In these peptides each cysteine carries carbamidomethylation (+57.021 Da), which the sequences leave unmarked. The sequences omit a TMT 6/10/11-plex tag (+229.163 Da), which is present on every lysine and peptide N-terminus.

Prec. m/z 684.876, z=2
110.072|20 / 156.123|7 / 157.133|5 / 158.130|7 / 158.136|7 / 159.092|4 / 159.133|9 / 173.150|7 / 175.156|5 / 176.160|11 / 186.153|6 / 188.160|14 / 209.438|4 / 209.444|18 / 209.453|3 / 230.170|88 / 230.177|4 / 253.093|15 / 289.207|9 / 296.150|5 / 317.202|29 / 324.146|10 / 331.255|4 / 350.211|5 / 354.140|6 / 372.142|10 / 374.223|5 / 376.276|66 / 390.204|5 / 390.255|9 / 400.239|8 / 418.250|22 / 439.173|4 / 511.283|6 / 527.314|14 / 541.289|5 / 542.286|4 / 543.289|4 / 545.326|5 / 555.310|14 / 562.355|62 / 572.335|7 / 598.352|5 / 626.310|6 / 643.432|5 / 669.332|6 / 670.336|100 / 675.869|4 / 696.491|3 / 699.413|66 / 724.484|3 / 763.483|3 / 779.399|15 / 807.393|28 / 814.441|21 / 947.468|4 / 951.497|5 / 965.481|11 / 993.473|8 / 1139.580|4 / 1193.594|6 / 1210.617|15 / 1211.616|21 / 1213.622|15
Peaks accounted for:
376.276	y1 +K
562.355	y2 +W
699.413	y3 +H
814.441	y4 +D
951.497	y5 +H
317.202	b1 +S
418.250	b2 +T
555.310	b3 +H
670.336	b4 +D
807.393	b5 +H
993.473	b6 +W
545.326	y2-NH3
400.239	b2-H2O
289.207	a1
390.255	a2
527.314	a3
779.399	a5
965.481	a6
675.869	precursor-H2O++
253.093	HD internal
296.150	HW-CO internal
324.146	HW internal
354.140	THD internal
439.173	DHW internal
110.072	immonium H
159.092	immonium W
230.170	cleaved tag
Putative IDs:
1) STHDHWK: secure
PTMs: only the fixed ones
Formula: C56[13C]8H95N15[15N]2O16
Calculated monoisotopic mass: 1367.7352 Da
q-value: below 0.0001
Protein: Inorganic pyrophosphatase (PPA1, Q15181)
Precursor neutral mass: 1367.737 Da

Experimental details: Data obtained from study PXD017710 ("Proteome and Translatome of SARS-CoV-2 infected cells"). The sample was obtained from Homo sapiens. Experimental condition: run type: fraction series; material: cells; fraction: 7. Protease: trypsin. The spectra come from Q Exactive HF, and fragmentation was by HCD.